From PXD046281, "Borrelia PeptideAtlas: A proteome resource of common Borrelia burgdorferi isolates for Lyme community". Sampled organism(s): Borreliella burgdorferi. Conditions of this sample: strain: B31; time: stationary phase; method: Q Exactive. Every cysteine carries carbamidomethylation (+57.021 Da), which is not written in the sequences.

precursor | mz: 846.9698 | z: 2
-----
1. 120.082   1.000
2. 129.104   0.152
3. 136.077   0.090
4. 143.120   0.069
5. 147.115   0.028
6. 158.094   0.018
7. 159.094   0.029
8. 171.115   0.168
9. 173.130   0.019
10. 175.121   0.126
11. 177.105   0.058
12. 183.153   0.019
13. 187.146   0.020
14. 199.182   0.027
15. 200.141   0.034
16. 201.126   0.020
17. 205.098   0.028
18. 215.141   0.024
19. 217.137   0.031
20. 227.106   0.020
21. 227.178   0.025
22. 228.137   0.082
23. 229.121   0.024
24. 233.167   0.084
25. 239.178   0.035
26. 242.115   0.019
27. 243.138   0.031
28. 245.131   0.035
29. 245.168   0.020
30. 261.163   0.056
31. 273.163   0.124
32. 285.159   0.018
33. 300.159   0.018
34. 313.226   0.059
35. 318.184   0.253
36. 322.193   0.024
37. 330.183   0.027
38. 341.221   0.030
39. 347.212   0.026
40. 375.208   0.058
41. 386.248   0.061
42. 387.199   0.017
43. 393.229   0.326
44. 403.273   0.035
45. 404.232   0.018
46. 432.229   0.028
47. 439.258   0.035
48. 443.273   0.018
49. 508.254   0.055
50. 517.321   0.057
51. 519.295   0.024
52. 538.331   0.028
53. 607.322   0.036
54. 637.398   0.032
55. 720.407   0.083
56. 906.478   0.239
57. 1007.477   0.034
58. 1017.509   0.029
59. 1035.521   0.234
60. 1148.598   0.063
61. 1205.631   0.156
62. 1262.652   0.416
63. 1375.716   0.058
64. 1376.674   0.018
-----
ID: no confident match